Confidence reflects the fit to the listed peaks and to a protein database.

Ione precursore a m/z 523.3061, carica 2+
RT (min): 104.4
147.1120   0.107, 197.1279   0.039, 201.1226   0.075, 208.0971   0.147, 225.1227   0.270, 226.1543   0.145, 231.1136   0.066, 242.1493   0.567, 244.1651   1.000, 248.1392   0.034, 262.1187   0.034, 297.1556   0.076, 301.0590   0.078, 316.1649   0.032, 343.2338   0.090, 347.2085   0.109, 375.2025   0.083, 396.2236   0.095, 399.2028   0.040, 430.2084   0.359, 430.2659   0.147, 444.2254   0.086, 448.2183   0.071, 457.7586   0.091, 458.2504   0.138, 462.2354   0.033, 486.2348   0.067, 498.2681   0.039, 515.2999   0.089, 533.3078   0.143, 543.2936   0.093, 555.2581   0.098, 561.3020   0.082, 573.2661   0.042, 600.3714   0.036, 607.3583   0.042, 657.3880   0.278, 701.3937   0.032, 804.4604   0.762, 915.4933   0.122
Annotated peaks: y1 at 147.1120, y2 at 244.1651, y3 at 343.2338, y4 at 430.2659, y6 at 600.3714, y7 at 657.3880, y8 at 804.4604, b2 at 242.1493, y2-H2O at 226.1543, y9-NH3 at 915.4933, y9-H2O²⁺ at 457.7586, y9-NH3²⁺ at 458.2504, b2-NH3 at 225.1227, b5-NH3 at 486.2348, int(VP) at 197.1279, int(IS) at 201.1226, int(FGG) at 262.1187, int(FGGI) at 375.2025
Rank 1: LQFGGISVPK
Est. probability: 99%
Mods: none
Molecular formula: C49H80N12O13
Mass error: +0.8 ppm
Matched intensity: 68%
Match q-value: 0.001
Observed mass: 1044.598 Da
Order taken from the database: L1-Q2, G5-I6

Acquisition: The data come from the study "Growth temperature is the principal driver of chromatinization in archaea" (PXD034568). Conditions of this sample: organism: Methanomassiliicoccus luminyensis; strain: DSM 25720; material: cells; extract: whole cell extract; time: 10 days growth. The digesting enzyme was trypsin. Instrument: Q Exactive; fragmentation: HCD.